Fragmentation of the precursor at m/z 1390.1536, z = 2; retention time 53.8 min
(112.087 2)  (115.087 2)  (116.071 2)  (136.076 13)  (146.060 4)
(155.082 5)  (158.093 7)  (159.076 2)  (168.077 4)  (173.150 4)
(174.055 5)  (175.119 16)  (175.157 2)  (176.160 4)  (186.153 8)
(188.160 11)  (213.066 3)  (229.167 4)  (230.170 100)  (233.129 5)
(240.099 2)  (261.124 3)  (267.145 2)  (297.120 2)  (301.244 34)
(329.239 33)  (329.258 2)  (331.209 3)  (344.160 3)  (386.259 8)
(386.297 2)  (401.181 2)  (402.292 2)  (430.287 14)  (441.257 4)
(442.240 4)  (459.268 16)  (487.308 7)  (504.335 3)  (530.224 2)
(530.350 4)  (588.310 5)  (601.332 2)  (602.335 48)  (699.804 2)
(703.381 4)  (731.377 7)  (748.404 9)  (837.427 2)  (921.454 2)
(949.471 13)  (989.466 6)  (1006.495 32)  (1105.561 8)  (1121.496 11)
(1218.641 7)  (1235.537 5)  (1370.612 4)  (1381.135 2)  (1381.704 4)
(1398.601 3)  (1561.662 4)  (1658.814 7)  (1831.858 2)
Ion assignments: 175.119 -> y1 +R; 331.209 -> y3 +GV; 459.268 -> y4 +Q; 588.310 -> y5 +E; 949.471 -> y8 +PYT; 1006.495 -> y9 +G; 1105.561 -> y10 +V; 1218.641 -> y11 +L; 1381.704 -> y12 +Y; 1658.814 -> y14 +NY; 329.239 -> b1 +(tmt)-V; 430.287 -> b2 +T; 487.308 -> b3 +G; 602.335 -> b4 +D; 731.377 -> b5 +E; 1121.496 -> b8 +W(diox)GD; 1235.537 -> b9 +N; 1398.601 -> b10 +Y; 1561.662 -> b11 +Y; 158.093 -> y1-NH3; 441.257 -> y4-H2O; 442.240 -> y4-NH3; 989.466 -> y9-NH3; 301.244 -> a1; 402.292 -> a2; 703.381 -> a5; 1370.612 -> a10; 155.082 -> int(GP); 159.076 -> int(TG); 233.129 -> int(PY-CO); 261.124 -> int(PY); 112.087 -> immonium R-NH3; 136.076 -> immonium Y; 230.170 -> tag ion
Proposed sequence: (tmt)-VTGDEW(diox)GDNYYLVGPYTEQGVR
Reliability: strong
Runners-up: none in contention
Modifications: a TMT 6/10/11-plex tag on the N-terminus and dioxidation on W6; Calculated mass: 2778.2976 Da; Explained intensity: 81%; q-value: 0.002; Organism: Mus musculus; Measured neutral mass: 2778.293 Da; Stretches of unproven order: W6-D8, P15-T17, G20-V21

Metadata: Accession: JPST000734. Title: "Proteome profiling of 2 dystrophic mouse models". The sample originates from Mus musculus. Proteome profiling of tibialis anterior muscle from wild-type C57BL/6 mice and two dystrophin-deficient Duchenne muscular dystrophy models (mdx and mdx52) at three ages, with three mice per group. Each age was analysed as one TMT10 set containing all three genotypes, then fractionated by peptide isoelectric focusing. Digest: trypsin. Mass spectrometer: Q Exactive. Fragmentation method: HCD.